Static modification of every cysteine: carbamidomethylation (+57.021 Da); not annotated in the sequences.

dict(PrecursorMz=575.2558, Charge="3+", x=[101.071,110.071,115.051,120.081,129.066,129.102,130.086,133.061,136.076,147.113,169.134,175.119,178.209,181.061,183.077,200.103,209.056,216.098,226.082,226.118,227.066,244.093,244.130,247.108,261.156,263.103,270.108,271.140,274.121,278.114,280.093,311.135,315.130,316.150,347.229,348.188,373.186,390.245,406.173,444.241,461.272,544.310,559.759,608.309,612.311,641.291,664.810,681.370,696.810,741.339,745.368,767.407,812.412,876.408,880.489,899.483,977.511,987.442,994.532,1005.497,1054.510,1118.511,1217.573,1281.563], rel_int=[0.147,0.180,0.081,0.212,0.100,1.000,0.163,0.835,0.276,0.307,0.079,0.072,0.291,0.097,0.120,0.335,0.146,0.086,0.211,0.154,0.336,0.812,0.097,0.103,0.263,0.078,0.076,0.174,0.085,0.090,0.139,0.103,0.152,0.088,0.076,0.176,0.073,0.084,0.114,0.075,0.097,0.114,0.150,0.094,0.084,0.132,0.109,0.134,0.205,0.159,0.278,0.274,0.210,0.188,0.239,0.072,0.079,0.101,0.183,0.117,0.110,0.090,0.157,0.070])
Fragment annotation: y1-H2O at 129.102; b2 at 244.093; b2-NH3 at 227.066; y1 at 147.113; y6 at 745.368; immonium Y at 136.076; y2 at 261.156; b2-H2O at 226.082; y7-CH4SO at 812.412; y11-NH3(2+) at 696.810; y7 at 876.408; immonium H at 110.071; y3 at 348.188; y1-NH3 at 130.086; y10-CH4SO at 1217.573; b3 at 315.130; y9(2+) at 559.759; immonium Q at 101.071; y6-CH4SO at 681.370; y10(2+) at 641.291; y5-CH4SO at 544.310; internal QYN at 406.173; y9-CH4SO at 1054.510; y8-NH3 at 987.442; y2-NH3 at 244.130; y4 at 461.272; y5 at 608.309; y9 at 1118.511; a2 at 216.098; y4-NH3 at 444.241; y6(2+) at 373.186; y10 at 1281.563
ID: DQAQYNQMHM[Oxidation]LSNK, probability 99%
Mods: oxidation on M10 | Precursor error: +0.1 ppm | Bonds covered: 11 of 13 | Neutral mass: 1722.746 Da | Order not fixed by the main ion series: D1-Q2, N6-Q7

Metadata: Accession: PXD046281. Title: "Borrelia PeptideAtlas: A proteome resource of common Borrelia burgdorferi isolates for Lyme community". Sample: Borreliella burgdorferi.